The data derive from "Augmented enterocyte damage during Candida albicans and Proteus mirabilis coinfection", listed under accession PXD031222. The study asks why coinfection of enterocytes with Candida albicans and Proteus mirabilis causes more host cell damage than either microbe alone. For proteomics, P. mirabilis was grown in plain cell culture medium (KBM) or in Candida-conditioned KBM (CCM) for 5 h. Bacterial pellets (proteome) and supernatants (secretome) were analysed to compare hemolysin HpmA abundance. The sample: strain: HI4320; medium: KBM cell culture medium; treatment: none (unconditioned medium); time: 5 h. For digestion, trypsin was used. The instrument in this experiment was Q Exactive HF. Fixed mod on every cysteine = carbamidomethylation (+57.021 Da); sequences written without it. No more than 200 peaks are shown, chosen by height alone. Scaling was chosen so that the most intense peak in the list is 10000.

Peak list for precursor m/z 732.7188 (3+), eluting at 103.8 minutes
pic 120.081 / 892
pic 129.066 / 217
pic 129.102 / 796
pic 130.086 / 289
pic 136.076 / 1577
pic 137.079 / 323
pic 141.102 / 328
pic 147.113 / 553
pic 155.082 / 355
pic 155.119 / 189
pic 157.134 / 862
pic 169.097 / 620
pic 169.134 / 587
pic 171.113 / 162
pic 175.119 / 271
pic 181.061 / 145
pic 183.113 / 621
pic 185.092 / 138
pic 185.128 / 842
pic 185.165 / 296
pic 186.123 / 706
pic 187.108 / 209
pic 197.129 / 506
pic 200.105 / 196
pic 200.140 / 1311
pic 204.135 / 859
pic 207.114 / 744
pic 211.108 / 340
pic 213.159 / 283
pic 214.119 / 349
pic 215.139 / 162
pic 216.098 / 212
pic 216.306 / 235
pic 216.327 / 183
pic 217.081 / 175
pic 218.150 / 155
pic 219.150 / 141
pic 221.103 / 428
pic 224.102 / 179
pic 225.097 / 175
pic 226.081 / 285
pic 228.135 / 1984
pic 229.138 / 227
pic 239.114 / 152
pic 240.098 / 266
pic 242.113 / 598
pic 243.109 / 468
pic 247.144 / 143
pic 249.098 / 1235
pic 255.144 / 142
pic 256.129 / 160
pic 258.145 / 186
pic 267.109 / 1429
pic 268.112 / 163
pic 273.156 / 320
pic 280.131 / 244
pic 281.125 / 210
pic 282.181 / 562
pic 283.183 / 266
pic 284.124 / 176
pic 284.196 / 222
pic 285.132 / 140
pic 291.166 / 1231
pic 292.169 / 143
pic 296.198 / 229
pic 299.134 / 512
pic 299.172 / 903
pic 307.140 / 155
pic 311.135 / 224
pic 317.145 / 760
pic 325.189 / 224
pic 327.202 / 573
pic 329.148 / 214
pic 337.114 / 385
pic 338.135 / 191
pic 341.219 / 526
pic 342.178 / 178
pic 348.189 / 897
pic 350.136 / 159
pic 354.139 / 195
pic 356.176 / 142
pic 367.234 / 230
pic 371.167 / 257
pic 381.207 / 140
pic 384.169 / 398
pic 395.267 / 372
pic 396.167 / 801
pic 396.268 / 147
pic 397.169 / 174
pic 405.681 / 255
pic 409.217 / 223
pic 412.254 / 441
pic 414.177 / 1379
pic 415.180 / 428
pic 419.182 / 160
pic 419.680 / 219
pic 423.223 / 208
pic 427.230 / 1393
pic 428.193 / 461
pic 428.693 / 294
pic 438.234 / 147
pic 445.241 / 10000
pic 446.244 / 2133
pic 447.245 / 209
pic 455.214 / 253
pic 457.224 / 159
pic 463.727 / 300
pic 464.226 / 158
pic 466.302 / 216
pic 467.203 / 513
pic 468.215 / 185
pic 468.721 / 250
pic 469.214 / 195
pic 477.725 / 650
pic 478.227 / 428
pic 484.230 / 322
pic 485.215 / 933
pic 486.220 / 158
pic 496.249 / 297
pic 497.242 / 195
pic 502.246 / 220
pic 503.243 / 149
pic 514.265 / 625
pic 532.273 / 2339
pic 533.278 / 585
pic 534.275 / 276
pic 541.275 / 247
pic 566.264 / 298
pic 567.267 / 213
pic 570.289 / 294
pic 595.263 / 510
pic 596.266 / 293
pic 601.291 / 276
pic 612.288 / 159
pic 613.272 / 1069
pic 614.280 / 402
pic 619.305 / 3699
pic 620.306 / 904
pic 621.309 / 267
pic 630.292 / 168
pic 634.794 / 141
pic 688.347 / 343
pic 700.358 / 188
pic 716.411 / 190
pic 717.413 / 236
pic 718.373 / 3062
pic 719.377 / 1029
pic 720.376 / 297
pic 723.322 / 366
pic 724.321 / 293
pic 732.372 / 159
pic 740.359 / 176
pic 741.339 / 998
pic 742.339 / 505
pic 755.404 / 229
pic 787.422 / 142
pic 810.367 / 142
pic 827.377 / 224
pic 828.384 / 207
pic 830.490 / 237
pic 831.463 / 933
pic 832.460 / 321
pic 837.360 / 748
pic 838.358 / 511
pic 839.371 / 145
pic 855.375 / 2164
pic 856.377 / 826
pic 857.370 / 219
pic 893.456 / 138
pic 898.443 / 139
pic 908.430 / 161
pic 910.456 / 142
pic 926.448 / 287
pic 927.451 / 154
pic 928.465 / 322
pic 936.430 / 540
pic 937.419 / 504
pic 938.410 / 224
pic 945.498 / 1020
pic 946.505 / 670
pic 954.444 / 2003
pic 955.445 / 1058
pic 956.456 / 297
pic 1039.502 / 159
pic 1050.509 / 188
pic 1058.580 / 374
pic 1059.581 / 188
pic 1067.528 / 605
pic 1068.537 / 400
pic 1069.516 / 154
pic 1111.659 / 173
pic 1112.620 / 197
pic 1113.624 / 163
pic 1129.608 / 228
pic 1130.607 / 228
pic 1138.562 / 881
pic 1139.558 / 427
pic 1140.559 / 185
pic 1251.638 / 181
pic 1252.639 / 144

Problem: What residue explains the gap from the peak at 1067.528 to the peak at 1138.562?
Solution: gap=71.034; residue=alanine (A); residue mass=71.037

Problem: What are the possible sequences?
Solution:
- EHFAQQNVLALNLVSSPGSGK 99%

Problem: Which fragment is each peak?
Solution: 147.113 y1, 204.135 y2, 291.166 y3, 348.189 y4, 445.241 y5, 532.273 y6, 619.305 y7, 718.373 y8, 831.463 y9, 945.498 y10, 1058.580 y11, 267.109 b2, 414.177 b3, 485.215 b4, 243.109 b4 2+, 613.272 b5, 307.140 b5 2+, 741.339 b6, 371.167 b6 2+, 855.375 b7, 428.193 b7 2+, 954.444 b8, 477.725 b8 2+, 1067.528 b9, 1138.562 b10, 1251.638 b11, 129.102 y1-H2O, 130.086 y1-NH3, 186.123 y2-H2O, 187.108 y2-NH3, 273.156 y3-H2O, 427.230 y5-H2O, 214.119 y5-H2O 2+, 514.265 y6-H2O, 601.291 y7-H2O, 700.358 y8-H2O, 928.465 y10-NH3, 249.098 b2-H2O, 396.167 b3-H2O, 467.203 b4-H2O, 595.263 b5-H2O, 723.322 b6-H2O, 837.360 b7-H2O, 419.182 b7-H2O 2+, 419.680 b7-NH3 2+, 936.430 b8-H2O, 937.419 b8-NH3, 468.721 b8-H2O 2+, 469.214 b8-NH3 2+, 1050.509 b9-NH3, 239.114 a2, 827.377 a7, 926.448 a8, 155.082 int PG, 157.134 int LA-CO, 185.092 int SP, 185.128 int LA, 185.165 int VL-CO, 200.105 int AQ, 200.140 int LN-CO, 213.159 int VL, 224.102 int SPG-H2O, 228.135 int LN, 242.113 int SPG, 284.196 int VLA, 299.134 int PGSG, 299.172 int ALN, 327.202 int NVL, 329.148 int SSPG, 341.219 int LNL, 342.178 int QNV, 412.254 int LALN, 484.230 int HFAQ, 120.081 immonium F, 229.138 int LN iso1, 268.112 b2 iso1, 292.169 y3 iso1, 397.169 b3-H2O iso1, 415.180 b3 iso1, 428.693 b7 2+ iso1, 446.244 y5 iso1, 447.245 y5 iso2, 478.227 b8 2+ iso1, 486.220 b4 iso1, 533.278 y6 iso1, 596.266 b5-H2O iso1, 614.280 b5 iso1, 620.306 y7 iso1, 621.309 y7 iso2, 719.377 y8 iso1, 720.376 y8 iso2, 724.321 b6-H2O iso1, 742.339 b6 iso1, 828.384 a7 iso1, 832.460 y9 iso1, 838.358 b7-H2O iso1, 856.377 b7 iso1, 927.451 a8 iso1, 946.505 y10 iso1, 955.445 b8 iso1, 956.456 b8 iso2, 1059.581 y11 iso1, 1068.537 b9 iso1, 1139.558 b10 iso1, 1140.559 b10 iso2, 1252.639 b11 iso1

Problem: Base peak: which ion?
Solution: The peak at m/z 445.241 is the ion y5, which here means the last 5 residues (PGSGK), charge 1+.

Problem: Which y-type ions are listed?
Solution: y1, y2, y3, y4, y5, y6, y7, y8, y9, y10 and y11.